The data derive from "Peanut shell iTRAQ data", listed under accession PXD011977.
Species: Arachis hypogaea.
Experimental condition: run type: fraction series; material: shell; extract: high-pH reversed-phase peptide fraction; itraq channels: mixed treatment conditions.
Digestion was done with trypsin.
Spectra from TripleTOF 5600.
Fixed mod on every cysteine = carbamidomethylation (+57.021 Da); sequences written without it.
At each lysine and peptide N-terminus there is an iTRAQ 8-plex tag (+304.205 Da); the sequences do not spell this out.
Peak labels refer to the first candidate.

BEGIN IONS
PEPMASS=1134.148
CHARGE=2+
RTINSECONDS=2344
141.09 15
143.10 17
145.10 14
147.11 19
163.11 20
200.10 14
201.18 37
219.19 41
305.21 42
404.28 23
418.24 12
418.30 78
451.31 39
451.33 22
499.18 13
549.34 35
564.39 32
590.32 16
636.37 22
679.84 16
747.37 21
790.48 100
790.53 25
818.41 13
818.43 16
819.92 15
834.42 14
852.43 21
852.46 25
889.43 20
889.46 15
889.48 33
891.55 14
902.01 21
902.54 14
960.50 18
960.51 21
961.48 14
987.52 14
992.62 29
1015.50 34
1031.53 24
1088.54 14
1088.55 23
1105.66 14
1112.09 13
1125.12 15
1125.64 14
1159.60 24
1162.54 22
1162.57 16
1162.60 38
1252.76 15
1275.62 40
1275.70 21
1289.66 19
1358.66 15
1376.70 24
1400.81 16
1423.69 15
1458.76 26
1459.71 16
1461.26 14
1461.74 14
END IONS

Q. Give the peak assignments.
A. 564.39 = y2 +IK; 891.55 = y5 +TPE; 1105.66 = y7 +IT; 1252.76 = y8 +F; 418.30 = b1 +I; 549.34 = b2 +M; 636.37 = b3 +S; 852.46 = b5 +SE; 1015.50 = b6 +Y; 1162.57 = b7 +F; 1376.70 = b9 +IT; 834.42 = b5-H2O; 1125.12 = p-H2O++; 305.21 = intact tag

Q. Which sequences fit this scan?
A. IMSSEYFITTPEIK
Confidence: near certain, 99%